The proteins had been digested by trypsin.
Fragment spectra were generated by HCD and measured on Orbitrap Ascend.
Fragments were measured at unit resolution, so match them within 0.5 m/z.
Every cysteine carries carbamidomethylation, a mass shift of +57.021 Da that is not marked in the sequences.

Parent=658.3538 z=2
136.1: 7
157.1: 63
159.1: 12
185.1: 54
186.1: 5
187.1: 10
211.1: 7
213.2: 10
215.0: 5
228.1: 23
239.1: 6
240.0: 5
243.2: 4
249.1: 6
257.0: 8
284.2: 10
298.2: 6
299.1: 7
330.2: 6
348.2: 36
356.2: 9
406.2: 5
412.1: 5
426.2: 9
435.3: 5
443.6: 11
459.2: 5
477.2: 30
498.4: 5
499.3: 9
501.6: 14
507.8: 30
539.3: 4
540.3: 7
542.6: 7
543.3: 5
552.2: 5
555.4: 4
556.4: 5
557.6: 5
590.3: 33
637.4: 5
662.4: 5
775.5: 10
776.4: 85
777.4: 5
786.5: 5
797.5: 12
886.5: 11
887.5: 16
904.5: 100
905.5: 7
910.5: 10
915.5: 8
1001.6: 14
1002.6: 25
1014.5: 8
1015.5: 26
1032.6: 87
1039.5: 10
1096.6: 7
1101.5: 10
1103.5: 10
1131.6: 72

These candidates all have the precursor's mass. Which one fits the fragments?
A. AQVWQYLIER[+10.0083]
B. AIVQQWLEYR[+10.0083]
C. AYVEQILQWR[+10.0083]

B, i.e. AIVQQWLEYR[+10.0083].

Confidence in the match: near certain
What each peak is: 904.5: y6, 1032.6: y7, 776.4: y5, 1131.6: y8, 157.1: a2, 185.1: y1 or b2, 348.2: y2, 590.3: y4, 507.8: y7-H2O^2, 477.2: y3, 1015.5: y7-NH3, 887.5: y6-NH3, 159.1: imm. W, 886.5: y6-H2O, 1103.5: a9, 284.2: b3, 1014.5: y7-H2O, 905.5: y6 13C, 136.1: imm. Y, 540.3: b5, 330.2: y2-H2O, 777.4: y5 13C, 412.1: b4, 459.2: y3-H2O